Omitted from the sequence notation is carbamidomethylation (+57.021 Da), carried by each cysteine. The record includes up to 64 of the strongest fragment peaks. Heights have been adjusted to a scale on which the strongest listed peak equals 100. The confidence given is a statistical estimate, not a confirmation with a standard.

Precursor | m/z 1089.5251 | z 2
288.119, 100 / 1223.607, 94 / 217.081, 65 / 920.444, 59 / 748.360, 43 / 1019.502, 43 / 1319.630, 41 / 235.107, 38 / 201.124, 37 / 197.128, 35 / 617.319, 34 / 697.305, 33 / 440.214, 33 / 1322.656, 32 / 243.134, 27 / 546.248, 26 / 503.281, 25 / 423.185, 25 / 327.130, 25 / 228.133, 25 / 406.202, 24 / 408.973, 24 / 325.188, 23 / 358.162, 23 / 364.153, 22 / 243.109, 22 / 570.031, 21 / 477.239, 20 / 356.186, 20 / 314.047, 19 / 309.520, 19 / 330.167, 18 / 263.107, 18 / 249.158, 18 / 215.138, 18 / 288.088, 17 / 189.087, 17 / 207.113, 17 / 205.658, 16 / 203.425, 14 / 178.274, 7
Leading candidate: SEAYLEYVGFVTAMNQEVK
How sure: very high
Modifications: none
Chemical formula: C98H148N22O32S
Calculated monoisotopic mass: 2177.0351 Da
Error: +0.3 ppm
Backbone bonds with an ion: 9 of 18
Neutral mass: 2177.036 Da
Stretches of unproven order: S1-E2, Y4-Y7, G9-F10, T12-A13, Q16-K19
Assigned peaks:
ion	m/z
y(4)	503.28
y(5) +N	617.32
y(6) +M	748.36
y(8) +TA	920.44
y(9) +V	1019.50
y(11) +GF	1223.61
y(12) +V	1322.66
b(2) +SE	217.08
b(3) +A	288.12
b(5)-H2O	546.25
a(2)	189.09
internal VT	201.12
internal AY-CO	207.11
internal LE-CO	215.14
internal AY	235.11
internal NQ	243.11
internal LE	243.13

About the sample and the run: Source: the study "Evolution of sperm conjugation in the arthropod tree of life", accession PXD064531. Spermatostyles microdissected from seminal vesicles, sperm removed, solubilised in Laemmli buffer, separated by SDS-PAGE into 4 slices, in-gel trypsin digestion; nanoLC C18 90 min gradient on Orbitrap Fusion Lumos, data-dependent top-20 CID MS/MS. The sample was digested using trypsin. Data were collected on Orbitrap Fusion Lumos.